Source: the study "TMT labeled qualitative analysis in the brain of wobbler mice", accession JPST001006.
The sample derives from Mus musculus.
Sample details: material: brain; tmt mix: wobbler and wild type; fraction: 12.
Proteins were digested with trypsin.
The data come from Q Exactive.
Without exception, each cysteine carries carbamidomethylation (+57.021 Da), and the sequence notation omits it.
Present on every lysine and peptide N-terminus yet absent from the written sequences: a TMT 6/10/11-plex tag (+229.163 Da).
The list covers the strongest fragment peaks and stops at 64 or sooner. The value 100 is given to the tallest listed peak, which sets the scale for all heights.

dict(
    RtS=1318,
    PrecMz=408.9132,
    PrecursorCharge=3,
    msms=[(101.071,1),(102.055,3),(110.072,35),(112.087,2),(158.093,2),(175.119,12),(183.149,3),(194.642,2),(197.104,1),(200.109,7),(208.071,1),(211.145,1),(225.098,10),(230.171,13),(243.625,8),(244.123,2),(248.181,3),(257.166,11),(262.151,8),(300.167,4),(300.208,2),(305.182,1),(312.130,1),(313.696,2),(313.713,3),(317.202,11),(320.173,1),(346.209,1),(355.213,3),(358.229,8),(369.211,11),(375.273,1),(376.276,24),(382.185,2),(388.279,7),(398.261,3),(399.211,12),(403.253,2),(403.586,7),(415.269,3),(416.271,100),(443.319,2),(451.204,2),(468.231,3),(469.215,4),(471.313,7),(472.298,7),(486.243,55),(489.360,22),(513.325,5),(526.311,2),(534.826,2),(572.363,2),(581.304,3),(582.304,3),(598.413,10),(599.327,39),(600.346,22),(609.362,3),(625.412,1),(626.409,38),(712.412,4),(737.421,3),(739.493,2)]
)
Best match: SVPIISHSR
Probability: 0.99
Theoretical neutral mass: 1223.7189 Da
Mass error: -0.9 ppm
Intensity explained: 70%
Bonds covered: 8 of 8
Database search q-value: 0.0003
Protein match: Ephexin-1 (Ngef, Q8CHT1)
Species: Mus musculus
Order not shown by the fragments: none
Assigned peaks: {"110.072": "imm. H", "112.087": "imm. R-17", "158.093": "y(1)-17", "175.119": "y(1)", "183.149": "int PI-28", "197.104": "int SH-28", "200.109": "y(3)(2+)", "211.145": "int PI", "225.098": "int SH", "230.171": "cleaved tag", "243.625": "y(4)(2+)", "262.151": "y(2)", "300.167": "y(5)(2+)", "312.130": "int SHS", "317.202": "b(1)", "382.185": "y(3)-17", "388.279": "a(2)", "398.261": "b(2)-18", "399.211": "y(3)", "416.271": "b(2)", "468.231": "y(4)-18", "469.215": "y(4)-17", "486.243": "y(4)", "513.325": "b(3)", "582.304": "y(5)-17", "598.413": "a(4)", "599.327": "y(5)", "626.409": "b(4)", "712.412": "y(6)", "739.493": "b(5)"}